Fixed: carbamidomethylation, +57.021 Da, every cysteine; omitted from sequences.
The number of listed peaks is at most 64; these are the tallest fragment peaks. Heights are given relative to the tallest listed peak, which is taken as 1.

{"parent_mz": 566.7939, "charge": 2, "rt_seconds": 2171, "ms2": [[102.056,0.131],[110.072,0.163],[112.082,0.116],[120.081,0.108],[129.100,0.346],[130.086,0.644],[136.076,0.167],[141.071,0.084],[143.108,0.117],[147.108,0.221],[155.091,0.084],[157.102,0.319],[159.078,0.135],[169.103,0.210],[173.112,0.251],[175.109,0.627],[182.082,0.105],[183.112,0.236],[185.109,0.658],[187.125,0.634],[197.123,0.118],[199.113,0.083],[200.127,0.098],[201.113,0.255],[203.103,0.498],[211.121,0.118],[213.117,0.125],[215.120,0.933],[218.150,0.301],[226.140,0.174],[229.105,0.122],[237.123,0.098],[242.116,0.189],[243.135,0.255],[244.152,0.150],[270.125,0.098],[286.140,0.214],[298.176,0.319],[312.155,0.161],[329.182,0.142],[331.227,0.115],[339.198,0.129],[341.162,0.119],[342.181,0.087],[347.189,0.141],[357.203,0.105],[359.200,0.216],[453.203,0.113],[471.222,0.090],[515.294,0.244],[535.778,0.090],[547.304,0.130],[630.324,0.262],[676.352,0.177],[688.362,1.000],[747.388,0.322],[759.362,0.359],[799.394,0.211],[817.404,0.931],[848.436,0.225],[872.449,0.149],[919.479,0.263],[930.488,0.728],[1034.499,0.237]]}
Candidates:
1. TTLEGGNLEAK [99%]
Molecular formula: C47H81N13O19 | Monoisotopic mass: 1131.5772 Da | Mass error: -3.5 ppm | Share of listed intensity explained: 35% | Taxon: Homo sapiens | Observed mass: 1131.573 Da | Termini: one end was not made by the enzyme | Order taken from the database: G5-L8, A10-K11
Explained peaks: 688.362 (y7); 817.404 (y8); 930.488 (y9); 130.086 (y1-NH3); 175.109 (a2); 203.103 (b2); 298.176 (b3-H2O); 218.150 (y2); 799.394 (y8-H2O); 329.182 (y3-H2O); 347.189 (y3); 102.056 (E immonium)

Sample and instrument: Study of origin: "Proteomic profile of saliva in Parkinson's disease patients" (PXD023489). The origin of the sample is Homo sapiens. Experimental condition: material: saliva. enzyme=trypsin. Instrument of acquisition: Q Exactive.